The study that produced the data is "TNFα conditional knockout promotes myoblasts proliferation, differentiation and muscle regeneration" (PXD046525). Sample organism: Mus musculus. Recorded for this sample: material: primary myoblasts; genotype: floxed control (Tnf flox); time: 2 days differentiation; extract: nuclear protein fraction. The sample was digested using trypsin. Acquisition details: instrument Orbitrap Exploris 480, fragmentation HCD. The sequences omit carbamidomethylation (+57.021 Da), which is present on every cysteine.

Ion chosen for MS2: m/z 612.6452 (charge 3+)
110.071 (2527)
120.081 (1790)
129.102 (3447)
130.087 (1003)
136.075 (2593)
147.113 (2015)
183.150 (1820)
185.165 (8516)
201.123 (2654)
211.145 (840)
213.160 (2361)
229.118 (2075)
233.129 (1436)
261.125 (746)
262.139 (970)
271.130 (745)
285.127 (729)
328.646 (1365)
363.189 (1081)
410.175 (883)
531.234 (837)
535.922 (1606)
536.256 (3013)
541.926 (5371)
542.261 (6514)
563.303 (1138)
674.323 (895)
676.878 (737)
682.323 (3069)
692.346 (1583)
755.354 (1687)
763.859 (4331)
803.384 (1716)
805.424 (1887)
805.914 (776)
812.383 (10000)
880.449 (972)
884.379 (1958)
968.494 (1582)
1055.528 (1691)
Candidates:
#1 LVPYGNHSYLESLTDK - 0.99
Formula: C83H126N20O27 | Calculated mass: 1834.9101 Da | Share of listed intensity explained: 77% | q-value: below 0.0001 | Protein match: Beclin-1 (Becn1, O88597) | Residues: 328-343 | Species: Mus musculus | Observed mass: 1834.914 Da | Order taken from the database: L1-V2, G5-H7, S12-L13
Matched peaks:
* 110.071 = imm H
* 129.102 = y1-H2O
* 130.087 = y1-NH3
* 136.075 = imm Y
* 147.113 = y1
* 185.165 = a2
* 201.123 = internal-SL
* 213.160 = b2
* 233.129 = internal-PY-CO
* 261.125 = internal-PY
* 262.139 = y2
* 363.189 = y3
* 541.926 = y14+++
* 542.261 = y14+++ M+1
* 563.303 = y5
* 682.323 = y12++
* 692.346 = y6
* 755.354 = y13-NH3++
* 763.859 = y13++
* 803.384 = y14-H2O++
* 805.424 = y7
* 812.383 = y14++
* 968.494 = y8
* 1055.528 = y9